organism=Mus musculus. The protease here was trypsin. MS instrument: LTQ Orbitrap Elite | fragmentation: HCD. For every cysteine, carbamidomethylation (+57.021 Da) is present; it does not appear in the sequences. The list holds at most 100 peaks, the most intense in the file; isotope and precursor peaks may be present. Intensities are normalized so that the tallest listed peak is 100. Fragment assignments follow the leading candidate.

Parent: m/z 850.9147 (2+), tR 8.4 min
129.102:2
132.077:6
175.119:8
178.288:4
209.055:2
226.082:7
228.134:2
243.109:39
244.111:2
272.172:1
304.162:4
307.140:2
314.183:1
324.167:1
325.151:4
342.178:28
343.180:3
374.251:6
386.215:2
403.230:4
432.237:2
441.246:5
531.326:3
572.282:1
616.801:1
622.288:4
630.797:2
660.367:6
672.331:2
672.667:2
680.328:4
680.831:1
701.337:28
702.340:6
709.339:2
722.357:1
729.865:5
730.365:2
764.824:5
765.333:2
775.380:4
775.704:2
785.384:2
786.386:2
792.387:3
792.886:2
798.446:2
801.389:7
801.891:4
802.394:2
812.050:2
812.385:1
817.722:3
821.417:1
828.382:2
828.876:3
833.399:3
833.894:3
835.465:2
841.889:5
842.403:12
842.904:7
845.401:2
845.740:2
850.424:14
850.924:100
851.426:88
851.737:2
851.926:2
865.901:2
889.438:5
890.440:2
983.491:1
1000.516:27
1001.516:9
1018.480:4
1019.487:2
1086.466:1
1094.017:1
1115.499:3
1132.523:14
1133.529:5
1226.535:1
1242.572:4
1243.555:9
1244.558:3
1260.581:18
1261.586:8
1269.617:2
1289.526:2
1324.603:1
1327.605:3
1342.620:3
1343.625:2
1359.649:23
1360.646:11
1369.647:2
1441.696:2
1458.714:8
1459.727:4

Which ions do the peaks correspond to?
* 175.119 = y1 +R
* 304.162 = y2 +E
* 403.230 = y3 +V
* 531.326 = y4 +K
* 660.367 = y5 +E
* 889.438 = y7 +ND
* 1018.480 = y8 +E
* 1132.523 = y9 +N
* 1260.581 = y10 +Q
* 630.797 = y10^2
* 1359.649 = y11 +V
* 680.328 = y11^2
* 1458.714 = y12 +V
* 729.865 = y12^2
* 243.109 = b2 +NQ
* 342.178 = b3 +V
* 441.246 = b4 +V
* 812.385 = b7 +QNE
* 1115.499 = y9-NH3
* 1242.572 = y10-H2O
* 1243.555 = y10-NH3
* 622.288 = y10-NH3^2
* 1342.620 = y11-NH3
* 1441.696 = y12-NH3
* 785.384 = y13-NH3^2
* 226.082 = b2-NH3
* 324.167 = b3-H2O
* 325.151 = b3-NH3
* 314.183 = a3
* 842.403 = precursor-NH3^2
* 228.134 = int. QV
* 244.111 = b2 M+1
* 343.180 = b3 M+1
* 680.831 = y11^2 M+1
* 730.365 = y12^2 M+1
* 842.904 = precursor-NH3^2 M+1
* 890.440 = y7 M+1
* 1019.487 = y8 M+1
* 1133.529 = y9 M+1
* 1244.558 = y10-NH3 M+1
* 1261.586 = y10 M+1
* 1343.625 = y11-NH3 M+1
* 1360.646 = y11 M+1
* 1459.727 = y12 M+1

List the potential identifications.
NQVVQNENDEKVER (99%)

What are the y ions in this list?
y1, y2, y3, y4, y5, y7, y8, y9, y10, y11 and y12.

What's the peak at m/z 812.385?
Identity of m/z 812.385: b7 - the first 7 residues (NQVVQNE), charge 1+.

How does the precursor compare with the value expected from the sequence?
The calculated m/z is 850.9135, so the error is +1.4 ppm.

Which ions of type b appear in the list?
b2, b3, b4 and b7.